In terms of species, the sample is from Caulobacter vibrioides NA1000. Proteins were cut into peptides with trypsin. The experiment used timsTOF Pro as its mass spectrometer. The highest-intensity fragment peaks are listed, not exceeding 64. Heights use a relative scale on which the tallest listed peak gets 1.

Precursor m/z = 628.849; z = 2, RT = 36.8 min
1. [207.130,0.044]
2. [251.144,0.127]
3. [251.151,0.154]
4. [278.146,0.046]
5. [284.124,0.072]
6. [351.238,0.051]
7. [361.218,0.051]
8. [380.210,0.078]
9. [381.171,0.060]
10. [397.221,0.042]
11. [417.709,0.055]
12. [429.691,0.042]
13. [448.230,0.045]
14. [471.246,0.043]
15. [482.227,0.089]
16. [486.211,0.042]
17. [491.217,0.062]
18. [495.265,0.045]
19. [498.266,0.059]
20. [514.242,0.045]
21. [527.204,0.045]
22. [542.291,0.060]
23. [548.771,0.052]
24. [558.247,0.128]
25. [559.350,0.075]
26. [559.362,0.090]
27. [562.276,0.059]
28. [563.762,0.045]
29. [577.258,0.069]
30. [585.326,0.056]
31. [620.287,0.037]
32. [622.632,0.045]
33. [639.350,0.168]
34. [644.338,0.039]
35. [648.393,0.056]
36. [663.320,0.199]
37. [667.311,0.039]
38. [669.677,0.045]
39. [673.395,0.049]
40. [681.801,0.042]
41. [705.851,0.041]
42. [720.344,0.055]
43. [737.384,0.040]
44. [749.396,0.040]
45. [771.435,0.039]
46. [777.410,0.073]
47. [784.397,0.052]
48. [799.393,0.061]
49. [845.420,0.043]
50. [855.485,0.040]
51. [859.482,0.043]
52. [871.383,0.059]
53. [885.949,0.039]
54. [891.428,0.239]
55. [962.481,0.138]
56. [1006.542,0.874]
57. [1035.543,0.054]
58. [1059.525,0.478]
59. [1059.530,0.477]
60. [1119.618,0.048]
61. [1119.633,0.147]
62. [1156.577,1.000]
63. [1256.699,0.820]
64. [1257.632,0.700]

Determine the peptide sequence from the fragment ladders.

For the precursor at m/z 628.849 in charge state 2+, the neutral mass is 1255.683 Da.

y series read C-terminus first; origin at water plus a proton (19.018):
y? 559.350: +540.332 = a gap of unknown composition
y? 673.395: +114.045 = N
y? 859.482: +186.087 = W
y? 1006.542: +147.060 = F
y? 1119.633: +113.091 = L/I
From: last y ion; to: whole peptide (MH+); difference: 137.06 = H

b series | from N-terminus | start H+ (1.007):
b2 251.151: +250.144 = possibly H + L/I
b? 799.393: +548.242 = a gap of unknown composition
Gap from the last b ion to MH+ - H2O: 439.29 = a gap of unknown composition

Across the two ladders, b 799.393 to the complement of y 559.350: 101.04 = T

Sequence with mass gaps: HLFWNT(439.29 Da). L = Leu or Ile.

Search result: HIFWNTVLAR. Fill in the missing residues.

439.29 = VLAR (calculated 439.291)
Whole peptide: calculated 1255.683 Da, measured 1255.683.

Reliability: 99%
Peak identities:
559.35: y5
673.40: y6 +N
859.48: y7 +W
1006.54: y8 +F
1119.63: y9 +I
251.15: b2 +HI
799.39: b6
495.27: y8-NH3++
380.21: b3-H2O
1256.70: parent